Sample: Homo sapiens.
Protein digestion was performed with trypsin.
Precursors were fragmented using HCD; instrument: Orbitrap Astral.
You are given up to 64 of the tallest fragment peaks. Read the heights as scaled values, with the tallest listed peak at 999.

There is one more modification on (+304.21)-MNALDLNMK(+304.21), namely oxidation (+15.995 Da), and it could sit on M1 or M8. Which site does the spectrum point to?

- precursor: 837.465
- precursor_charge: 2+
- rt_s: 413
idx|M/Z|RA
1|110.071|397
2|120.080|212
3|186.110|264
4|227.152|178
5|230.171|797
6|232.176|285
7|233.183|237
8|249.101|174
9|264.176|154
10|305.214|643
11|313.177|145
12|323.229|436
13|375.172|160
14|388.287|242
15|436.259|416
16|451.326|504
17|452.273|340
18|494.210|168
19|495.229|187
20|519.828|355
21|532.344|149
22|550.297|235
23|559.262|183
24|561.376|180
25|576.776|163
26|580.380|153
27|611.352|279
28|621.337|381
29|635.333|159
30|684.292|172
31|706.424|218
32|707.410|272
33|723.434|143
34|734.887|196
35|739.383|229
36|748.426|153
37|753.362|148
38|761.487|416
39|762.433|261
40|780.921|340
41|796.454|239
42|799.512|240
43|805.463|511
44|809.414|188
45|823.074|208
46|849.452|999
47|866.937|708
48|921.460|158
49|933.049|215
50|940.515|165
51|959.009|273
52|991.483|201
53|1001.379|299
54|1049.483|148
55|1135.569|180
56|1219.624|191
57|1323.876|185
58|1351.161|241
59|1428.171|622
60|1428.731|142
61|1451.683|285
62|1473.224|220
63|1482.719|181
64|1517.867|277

The modified residue is M8: (+304.21)-MNALDLNM(+15.99)K(+304.21). The observation of b1+ at 436.259, b3+ at 621.337 and b5+ at 849.452 is consistent with M8 and inconsistent with M1.

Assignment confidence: 0.99
Assignments: 305.214 = cleaved tag | 436.259 = b1+ | 451.326 = y1+ | 550.297 = b2+ | 621.337 = b3+ | 761.487 = y4-CH4SO+ | 849.452 = b5+ | 940.515 = y5+